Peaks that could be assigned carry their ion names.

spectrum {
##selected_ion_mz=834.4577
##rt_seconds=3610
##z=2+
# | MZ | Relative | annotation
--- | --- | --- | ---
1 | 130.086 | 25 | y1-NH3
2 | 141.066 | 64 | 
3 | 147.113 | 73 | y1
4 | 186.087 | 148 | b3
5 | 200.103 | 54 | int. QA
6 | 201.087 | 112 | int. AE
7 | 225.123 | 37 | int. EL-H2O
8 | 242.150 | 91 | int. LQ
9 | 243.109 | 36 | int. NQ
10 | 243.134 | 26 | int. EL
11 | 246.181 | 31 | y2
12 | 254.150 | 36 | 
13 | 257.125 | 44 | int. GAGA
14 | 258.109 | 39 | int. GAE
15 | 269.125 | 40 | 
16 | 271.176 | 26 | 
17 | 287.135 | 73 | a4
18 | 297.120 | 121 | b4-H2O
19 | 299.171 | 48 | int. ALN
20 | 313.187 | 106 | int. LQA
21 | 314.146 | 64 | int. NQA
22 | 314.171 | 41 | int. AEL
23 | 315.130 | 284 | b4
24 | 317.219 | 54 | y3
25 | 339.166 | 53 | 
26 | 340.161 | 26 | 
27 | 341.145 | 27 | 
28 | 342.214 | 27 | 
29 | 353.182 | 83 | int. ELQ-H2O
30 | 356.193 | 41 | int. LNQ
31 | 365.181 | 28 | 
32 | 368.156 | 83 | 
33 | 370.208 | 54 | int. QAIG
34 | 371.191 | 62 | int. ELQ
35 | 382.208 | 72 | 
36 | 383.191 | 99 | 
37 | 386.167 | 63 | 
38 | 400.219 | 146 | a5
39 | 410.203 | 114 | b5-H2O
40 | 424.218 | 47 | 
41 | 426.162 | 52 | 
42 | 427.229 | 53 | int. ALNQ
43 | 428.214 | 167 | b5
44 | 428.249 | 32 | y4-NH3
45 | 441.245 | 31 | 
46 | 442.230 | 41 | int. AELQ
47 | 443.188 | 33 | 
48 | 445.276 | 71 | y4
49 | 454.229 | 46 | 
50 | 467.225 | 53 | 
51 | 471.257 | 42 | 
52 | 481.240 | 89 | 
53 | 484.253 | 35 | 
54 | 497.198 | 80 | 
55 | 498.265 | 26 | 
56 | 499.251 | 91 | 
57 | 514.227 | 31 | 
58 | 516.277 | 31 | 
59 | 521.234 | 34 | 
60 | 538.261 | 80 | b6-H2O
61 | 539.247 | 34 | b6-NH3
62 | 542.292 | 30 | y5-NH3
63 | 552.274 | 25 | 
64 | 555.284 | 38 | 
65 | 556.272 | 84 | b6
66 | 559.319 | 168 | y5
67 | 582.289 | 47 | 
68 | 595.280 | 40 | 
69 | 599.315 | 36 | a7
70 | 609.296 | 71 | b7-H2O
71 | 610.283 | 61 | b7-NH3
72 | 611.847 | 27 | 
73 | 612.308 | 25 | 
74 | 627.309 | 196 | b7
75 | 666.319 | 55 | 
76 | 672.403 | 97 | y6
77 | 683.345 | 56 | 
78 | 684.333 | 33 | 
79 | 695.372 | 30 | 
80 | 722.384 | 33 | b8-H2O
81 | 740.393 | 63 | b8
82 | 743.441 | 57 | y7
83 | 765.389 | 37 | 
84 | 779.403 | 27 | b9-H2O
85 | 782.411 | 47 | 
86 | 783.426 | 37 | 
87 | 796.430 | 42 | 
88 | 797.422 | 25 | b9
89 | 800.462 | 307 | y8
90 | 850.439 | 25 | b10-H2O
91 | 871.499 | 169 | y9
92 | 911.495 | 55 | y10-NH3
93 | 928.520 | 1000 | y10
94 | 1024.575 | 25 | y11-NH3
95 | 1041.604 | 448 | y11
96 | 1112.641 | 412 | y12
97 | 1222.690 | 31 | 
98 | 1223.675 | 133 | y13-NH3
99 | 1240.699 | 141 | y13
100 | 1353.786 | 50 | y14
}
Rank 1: GGAELQAIGAGALNQAVK (confident)
Modifications: none; Molecular formula: C71H122N22O24; Explained intensity: 76%; Bond coverage: 15 of 17; Neutral mass: 1666.901 Da

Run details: Source organism: Dehalobacter restrictus. Peptides were produced with trypsin as the protease. Peptides were fragmented with HCD and the spectra were recorded on Orbitrap Exploris 480.